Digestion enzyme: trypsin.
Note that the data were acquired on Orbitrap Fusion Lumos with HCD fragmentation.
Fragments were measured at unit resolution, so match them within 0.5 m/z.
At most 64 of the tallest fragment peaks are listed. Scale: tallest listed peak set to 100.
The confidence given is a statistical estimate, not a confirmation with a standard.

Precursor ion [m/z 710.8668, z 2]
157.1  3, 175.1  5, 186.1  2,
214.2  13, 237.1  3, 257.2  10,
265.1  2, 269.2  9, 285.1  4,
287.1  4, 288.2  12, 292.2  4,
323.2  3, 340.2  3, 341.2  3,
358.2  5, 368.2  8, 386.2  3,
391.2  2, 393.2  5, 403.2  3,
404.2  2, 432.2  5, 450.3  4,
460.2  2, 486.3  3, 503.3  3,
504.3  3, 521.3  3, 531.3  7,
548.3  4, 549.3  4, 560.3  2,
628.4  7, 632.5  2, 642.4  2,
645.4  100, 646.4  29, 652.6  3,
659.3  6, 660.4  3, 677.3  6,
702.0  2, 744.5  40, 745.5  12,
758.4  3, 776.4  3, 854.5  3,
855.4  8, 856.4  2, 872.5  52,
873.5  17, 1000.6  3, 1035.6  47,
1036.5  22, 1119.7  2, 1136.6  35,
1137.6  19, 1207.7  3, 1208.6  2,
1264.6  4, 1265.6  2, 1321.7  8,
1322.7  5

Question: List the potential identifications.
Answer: VGGATYQVPMEIR - 0.99

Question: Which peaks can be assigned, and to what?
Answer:
- 175.1: y1
- 288.2: y2
- 548.3: y4
- 645.4: y5
- 744.5: y6
- 872.5: y7
- 1035.6: y8
- 1136.6: y9
- 1207.7: y10
- 1264.6: y11
- 1321.7: y12
- 214.2: b3
- 285.1: b4
- 386.2: b5
- 549.3: b6
- 677.3: b7
- 776.4: b8
- 873.5: b9
- 628.4: y5-17
- 854.5: y7-18
- 1119.7: y9-17
- 368.2: b5-18
- 659.3: b7-18
- 758.4: b8-18
- 186.1: a3
- 257.2: a4
- 358.2: a5
- 521.3: a6
- 855.4: b9-18 or y7-17
- 702.0: precursor-18^2
- 646.4: y5 iso1
- 745.5: y6 iso1
- 1036.5: y8 iso1
- 1137.6: y9 iso1
- 1208.6: y10 iso1
- 1265.6: y11 iso1
- 1322.7: y12 iso1

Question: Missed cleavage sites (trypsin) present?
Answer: It has none.

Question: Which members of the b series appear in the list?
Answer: b3, b4, b5, b6, b7, b8 and b9.